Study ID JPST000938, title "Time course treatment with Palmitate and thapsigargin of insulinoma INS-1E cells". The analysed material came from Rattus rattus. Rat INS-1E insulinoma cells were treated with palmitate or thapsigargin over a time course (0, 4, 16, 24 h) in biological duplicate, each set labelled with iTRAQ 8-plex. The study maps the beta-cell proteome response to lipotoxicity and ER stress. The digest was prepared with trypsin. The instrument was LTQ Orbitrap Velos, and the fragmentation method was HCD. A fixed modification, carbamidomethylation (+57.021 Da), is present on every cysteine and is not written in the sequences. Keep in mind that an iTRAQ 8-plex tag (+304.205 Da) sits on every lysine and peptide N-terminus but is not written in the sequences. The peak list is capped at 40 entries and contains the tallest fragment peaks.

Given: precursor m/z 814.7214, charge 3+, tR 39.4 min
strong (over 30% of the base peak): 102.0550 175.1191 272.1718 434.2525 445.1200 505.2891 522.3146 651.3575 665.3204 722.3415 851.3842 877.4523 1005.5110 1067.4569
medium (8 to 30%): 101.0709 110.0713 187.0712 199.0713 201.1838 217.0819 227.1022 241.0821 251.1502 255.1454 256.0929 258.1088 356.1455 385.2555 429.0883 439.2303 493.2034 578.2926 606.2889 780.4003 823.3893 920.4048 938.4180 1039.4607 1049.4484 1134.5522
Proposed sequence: EACGESELQEGAPEEHLPR (99%)
Mods: only the fixed ones; Elemental formula: C94[13C]7H160N29[15N]O38S; Monoisotopic mass: 2441.1436 Da; Intensity explained: 86%; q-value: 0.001; Neutral mass: 2441.142 Da
Peaks accounted for:
- 101.0709: imm(Q)
- 102.0550: imm(E)
- 110.0713: imm(H)
- 175.1191: y1
- 187.0712: internal GE
- 199.0713: internal ES-H2O
- 217.0819: internal ES
- 227.1022: internal PE
- 251.1502: internal HL
- 255.1454: y2-NH3
- 258.1088: internal QE
- 272.1718: y2
- 356.1455: internal PEE
- 385.2555: y3
- 434.2525: b1
- 439.2303: y7^2
- 493.2034: internal PEEH
- 505.2891: b2
- 522.3146: y4
- 606.2889: internal PEEHL
- 651.3575: y5
- 665.3204: b3
- 722.3415: b4
- 780.4003: y6
- 823.3893: a5
- 851.3842: b5
- 877.4523: y7
- 920.4048: b6-H2O
- 938.4180: b6
- 1005.5110: y9
- 1039.4607: a7
- 1049.4484: b7-H2O
- 1067.4569: b7
- 1134.5522: y10